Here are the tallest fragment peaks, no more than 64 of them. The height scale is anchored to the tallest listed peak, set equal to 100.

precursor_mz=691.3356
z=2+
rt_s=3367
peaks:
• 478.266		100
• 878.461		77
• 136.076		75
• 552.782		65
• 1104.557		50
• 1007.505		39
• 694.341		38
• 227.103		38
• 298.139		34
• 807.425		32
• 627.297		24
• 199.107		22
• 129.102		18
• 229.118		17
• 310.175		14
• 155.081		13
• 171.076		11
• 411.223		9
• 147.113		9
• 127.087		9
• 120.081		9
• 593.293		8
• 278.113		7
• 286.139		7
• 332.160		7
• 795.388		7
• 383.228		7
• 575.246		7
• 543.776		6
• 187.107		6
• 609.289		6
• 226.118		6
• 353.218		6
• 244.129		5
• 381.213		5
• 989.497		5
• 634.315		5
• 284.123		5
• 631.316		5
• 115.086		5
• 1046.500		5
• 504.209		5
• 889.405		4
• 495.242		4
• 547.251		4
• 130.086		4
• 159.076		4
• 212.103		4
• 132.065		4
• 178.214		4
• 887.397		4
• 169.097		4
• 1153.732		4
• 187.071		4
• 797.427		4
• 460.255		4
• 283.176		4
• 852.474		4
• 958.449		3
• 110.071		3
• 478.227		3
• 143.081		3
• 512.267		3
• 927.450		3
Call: GGYPEAITDPAYK
Estimated confidence: 0.99
Runners-up: none
Mods: none; Molecular formula: C63H92N14O21; Calculated monoisotopic mass: 1380.6561 Da; Matched intensity: 79%; Backbone bonds with an ion: 11 of 12; Source protein: Carbamoyl-phosphate synthase [ammonia], mitochondrial (CPS1, P31327); Location: 78-90; Species: Homo sapiens; Stretches of unproven order: none
Peak assignments: y4+ 478.27 | y8+ 878.46 | Imm-Y 136.08 | y10++ 552.78 | y10+ 1104.56 | y9+ 1007.51 | y6+ 694.34 | internal-PE 227.10 | internal-PEA 298.14 | y7+ 807.43 | internal-PEAITD 627.30 | internal-PE-CO 199.11 | y1-H2O+ 129.10 | y2+ 310.18 | internal-PEAI 411.22 | y1+ 147.11 | y5+ 593.29 | b3+ 278.11 | internal-PAY 332.16 | b6+ 575.25 | y10-H2O++ 543.78 | y3+ 381.21 | y9-H2O+ 989.50 | y11++ 634.32 | internal-DPA 284.12 | b5+ 504.21 | a6+ 547.25 | y1-NH3+ 130.09 | internal-PA 169.10 | y4-H2O+ 460.26

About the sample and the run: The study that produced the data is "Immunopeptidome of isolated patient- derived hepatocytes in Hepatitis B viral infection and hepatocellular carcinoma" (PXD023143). Taxonomy: Homo sapiens. The sample: extract: HLA-I bound peptides (immunoprecipitation). Proteolytic digestion was not part of the sample preparation. Spectra from Orbitrap Fusion Lumos, fragmentation method HCD.